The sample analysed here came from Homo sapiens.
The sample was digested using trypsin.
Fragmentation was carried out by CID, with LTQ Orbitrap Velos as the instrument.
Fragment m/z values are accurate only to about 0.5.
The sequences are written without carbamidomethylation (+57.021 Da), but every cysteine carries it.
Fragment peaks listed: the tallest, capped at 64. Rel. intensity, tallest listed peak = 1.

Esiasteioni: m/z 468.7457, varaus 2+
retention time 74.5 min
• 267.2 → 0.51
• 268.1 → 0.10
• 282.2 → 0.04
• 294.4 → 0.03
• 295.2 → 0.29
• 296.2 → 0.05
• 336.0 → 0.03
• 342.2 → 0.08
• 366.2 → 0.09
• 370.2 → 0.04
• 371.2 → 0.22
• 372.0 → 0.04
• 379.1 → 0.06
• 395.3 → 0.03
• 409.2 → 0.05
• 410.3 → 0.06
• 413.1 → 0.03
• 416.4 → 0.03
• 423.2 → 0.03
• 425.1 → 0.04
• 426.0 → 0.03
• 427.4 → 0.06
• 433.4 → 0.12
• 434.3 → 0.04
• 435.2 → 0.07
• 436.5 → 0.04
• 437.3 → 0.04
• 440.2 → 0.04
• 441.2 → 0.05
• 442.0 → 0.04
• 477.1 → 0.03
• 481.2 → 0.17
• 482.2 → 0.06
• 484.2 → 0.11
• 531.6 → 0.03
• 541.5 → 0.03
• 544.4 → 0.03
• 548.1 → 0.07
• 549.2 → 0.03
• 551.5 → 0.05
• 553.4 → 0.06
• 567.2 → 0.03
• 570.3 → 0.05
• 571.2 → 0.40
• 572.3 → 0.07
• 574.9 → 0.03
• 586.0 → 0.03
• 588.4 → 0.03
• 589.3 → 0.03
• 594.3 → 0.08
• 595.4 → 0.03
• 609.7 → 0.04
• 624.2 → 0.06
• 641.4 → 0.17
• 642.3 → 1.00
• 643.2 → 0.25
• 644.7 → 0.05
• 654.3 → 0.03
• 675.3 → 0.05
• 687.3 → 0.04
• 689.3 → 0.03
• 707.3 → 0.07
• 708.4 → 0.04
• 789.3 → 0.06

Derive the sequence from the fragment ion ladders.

The precursor ion (m/z 468.7457, charge 2+) has a neutral mass of 935.477 Da.

Start at 19.018 (water plus a proton) and follow the y series from the C-terminus:
y 371.2: +352.2 = an unread stretch
y 484.2: +113.0 = L/I
y 571.2: +87.0 = S
y 642.3: +71.1 = A
y 789.3: +147.0 = F
Step from the last y ion to MH+: 147.2 = F

Series: b; read from: N-terminus; start: a proton (1.007):
b2 295.2: +294.2 = possibly F + F, or F + M(+15.99), or M + Y, or M(+15.99) + M(+15.99)
b3 366.2: +71.0 = A

From these steps alone: FFASL<352.2>. Any L could be I.

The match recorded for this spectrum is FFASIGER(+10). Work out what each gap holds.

GER(+10) accounts for the 352.2 gap (calc. 352.173).
Whole peptide: calculated 935.474 Da, measured 935.477.

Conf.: secure, 99%
Peak identities:
642.3  y6
267.2  a2
571.2  y5
295.2  b2
643.2  y6+i
371.2  y3
484.2  y4
366.2  b3
572.3  y5+i
435.2  b4-H2O
789.3  y7
372.0  y3+i